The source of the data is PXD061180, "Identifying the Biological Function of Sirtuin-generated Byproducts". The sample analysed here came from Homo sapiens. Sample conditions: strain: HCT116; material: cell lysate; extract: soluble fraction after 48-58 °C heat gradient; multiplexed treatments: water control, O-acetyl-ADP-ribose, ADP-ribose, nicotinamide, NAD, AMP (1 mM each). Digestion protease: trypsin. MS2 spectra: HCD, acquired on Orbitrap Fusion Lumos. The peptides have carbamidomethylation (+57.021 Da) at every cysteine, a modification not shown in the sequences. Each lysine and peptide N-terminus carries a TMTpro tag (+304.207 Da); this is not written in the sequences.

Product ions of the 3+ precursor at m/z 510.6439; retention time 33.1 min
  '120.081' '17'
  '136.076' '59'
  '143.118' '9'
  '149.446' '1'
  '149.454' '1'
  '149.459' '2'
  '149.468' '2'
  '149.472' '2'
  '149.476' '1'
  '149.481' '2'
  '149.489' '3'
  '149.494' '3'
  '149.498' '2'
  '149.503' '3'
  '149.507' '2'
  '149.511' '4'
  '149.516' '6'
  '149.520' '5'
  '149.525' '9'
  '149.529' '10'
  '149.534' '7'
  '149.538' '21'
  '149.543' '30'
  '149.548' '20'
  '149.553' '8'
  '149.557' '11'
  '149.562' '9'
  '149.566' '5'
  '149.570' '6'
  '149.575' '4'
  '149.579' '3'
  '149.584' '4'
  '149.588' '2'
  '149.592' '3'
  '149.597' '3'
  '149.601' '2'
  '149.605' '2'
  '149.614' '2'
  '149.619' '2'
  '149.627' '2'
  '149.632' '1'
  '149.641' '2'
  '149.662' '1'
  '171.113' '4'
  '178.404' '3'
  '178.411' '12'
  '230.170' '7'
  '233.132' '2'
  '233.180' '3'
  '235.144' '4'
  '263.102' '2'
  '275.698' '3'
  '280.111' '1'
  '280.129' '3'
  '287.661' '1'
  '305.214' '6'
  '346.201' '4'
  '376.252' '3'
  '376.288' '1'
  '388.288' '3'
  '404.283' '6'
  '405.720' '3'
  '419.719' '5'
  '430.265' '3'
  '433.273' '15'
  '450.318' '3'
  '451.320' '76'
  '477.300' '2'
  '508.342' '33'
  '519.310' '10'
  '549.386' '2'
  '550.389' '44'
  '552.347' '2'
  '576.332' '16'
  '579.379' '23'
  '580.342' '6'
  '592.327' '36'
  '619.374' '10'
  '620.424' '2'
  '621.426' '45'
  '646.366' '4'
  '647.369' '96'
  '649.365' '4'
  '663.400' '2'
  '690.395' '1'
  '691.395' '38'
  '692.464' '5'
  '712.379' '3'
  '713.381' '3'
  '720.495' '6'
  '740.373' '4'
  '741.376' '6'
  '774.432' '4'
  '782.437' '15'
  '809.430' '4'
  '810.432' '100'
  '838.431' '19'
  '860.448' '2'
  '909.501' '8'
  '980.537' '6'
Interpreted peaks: 136.076 imm Y; 143.118 int VA-CO; 171.113 int VA; 275.698 y2 2+; 305.214 whole tag; 376.288 a1; 404.283 b1; 451.320 y1; 519.310 b2; 550.389 y2; 576.332 b3; 619.374 a4; 621.426 y3; 647.369 b4; 720.495 y4; 782.437 a5; 810.432 b5; 909.501 b6; 980.537 b7
Peptide: VDGAYVAVK
Estimated probability: 0.99
Also possible: n/a
PTMs: only the fixed ones
Formula: C58[13C]14H118N12[15N]4O19
Theoretical neutral mass: 1528.9110 Da
Mass error: -0.8 ppm
Share of listed intensity explained: 51%
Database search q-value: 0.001
Protein: E3 ubiquitin-protein ligase UBR5 (UBR5, O95071)
Protein positions: 673-681
Measured neutral mass: 1528.910 Da
Order taken from the database: none